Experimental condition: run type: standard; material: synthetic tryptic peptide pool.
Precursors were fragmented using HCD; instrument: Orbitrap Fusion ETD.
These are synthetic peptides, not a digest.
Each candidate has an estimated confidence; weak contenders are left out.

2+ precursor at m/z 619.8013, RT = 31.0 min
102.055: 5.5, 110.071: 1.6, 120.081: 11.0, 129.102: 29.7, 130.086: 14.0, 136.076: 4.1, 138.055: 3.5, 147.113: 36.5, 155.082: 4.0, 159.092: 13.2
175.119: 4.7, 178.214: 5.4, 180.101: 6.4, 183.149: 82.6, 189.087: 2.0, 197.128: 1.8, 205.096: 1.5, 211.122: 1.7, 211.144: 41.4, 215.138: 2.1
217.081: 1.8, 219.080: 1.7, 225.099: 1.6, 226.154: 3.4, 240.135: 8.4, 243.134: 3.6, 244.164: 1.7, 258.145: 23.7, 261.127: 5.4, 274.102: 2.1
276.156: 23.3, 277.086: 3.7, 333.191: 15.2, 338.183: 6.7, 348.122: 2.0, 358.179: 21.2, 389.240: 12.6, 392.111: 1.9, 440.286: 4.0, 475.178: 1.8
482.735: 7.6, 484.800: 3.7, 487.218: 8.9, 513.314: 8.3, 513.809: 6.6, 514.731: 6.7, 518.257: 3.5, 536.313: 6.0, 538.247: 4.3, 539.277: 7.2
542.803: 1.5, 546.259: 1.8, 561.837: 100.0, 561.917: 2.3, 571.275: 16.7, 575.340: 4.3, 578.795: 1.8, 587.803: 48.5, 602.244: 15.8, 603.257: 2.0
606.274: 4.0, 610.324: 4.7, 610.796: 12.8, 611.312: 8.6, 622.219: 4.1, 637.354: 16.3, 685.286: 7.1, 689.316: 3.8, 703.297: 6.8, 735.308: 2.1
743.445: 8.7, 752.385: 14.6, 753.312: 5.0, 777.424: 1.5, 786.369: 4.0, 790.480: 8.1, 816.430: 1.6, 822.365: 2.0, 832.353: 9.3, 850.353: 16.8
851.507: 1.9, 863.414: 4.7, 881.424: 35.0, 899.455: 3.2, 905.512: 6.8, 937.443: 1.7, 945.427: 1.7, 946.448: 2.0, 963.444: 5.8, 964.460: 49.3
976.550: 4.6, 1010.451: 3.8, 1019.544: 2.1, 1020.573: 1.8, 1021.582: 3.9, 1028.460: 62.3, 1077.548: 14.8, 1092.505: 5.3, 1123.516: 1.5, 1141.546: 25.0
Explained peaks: 183.15 is a2 | 1028.46 is y8 | 964.46 is y8-CH4SO | 587.80 is prec-CH4SO 2+ | 211.14 is b2 | 147.11 is y1 | 881.42 is y7 | 129.10 is y1-H2O | 1141.55 is y9 | 258.15 is y2-H2O | 276.16 is y2 | 358.18 is b3 | 850.35 is b7 | 571.28 is y9 2+ | 637.35 is y5 | 602.24 is b5 | 1077.55 is y9-CH4SO | 752.39 is y6 | 130.09 is y1-NH3 | 610.80 is prec-H2O 2+ | 389.24 is y3 | 120.08 is Imm-F | 832.35 is b7-H2O | 487.22 is b4 | 482.74 is y8-CH4SO 2+ | 539.28 is y9-CH4SO 2+ | 685.29 is b6-H2O | 703.30 is b6 | 514.73 is y8 2+ | 536.31 is y4 | 963.44 is b8 | 102.06 is Imm-E | 261.13 is LM(ox) internal | 1092.51 is b9 | 863.41 is y7-H2O | 538.25 is b5-CH4SO | 786.37 is b7-CH4SO | 1010.45 is y8-H2O | 277.09 is M(ox)E internal | 243.13 is IE internal | 899.46 is b8-CH4SO | 215.14 is IE-CO internal | 822.37 is a7 | 603.26 is b5 isotope | 189.09 is DT-CO internal | 392.11 is M(ox)ED internal | 217.08 is DT internal | 945.43 is b8-H2O
Plausible peptides:
* PLM(ox)EDTFIEK 99%
PTMs: oxidation on M3
Formula: C55H87N11O19S
Calculated monoisotopic mass: 1237.5900 Da
Measured neutral mass: 1237.588 Da
Specificity: one end was not made by the enzyme
Order taken from the database: none